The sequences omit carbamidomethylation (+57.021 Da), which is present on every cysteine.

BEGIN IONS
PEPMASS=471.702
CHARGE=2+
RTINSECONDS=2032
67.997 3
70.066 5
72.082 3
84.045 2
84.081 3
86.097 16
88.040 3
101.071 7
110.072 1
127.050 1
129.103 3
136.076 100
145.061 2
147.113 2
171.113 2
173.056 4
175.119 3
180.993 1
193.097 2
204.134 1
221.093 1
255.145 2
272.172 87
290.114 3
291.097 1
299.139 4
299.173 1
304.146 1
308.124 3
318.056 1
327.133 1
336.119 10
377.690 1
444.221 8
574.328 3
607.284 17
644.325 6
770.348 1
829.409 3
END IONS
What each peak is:
175.12,y1
272.17,y2
444.22,y4
607.28,y5
304.15,y5^2
770.35,y6
173.06,b2
336.12,b3
255.15,y2-NH3
88.04,a1
145.06,a2
308.12,a3
193.10,GY-CO internal
221.09,GY internal
299.14,YY-CO internal
327.13,YY internal
70.07,Imm-P
136.08,Imm-Y
Peptide matches:
1. DGYYGDPR - 0.98
Mods: none; Molecular formula: C41H55N11O15; Theoretical neutral mass: 941.3879 Da; Intensity explained: 79%; Cleavages seen: 5 of 7; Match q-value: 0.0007; Neutral mass: 941.389 Da; Stretches of unproven order: D1-G2, G5-D6

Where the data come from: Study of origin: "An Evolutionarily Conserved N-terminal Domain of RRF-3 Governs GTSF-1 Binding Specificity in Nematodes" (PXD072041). Organisms in this study: Caenorhabditis briggsae and Pristionchus pacificus. Experimental condition: material: whole animals (gravid adults); genotype: wild type; treatment: IgG control (rabbit IgG); time: adult; extract: immunoprecipitation. The sample was digested using trypsin. Instrument and fragmentation method: Q Exactive Plus, HCD.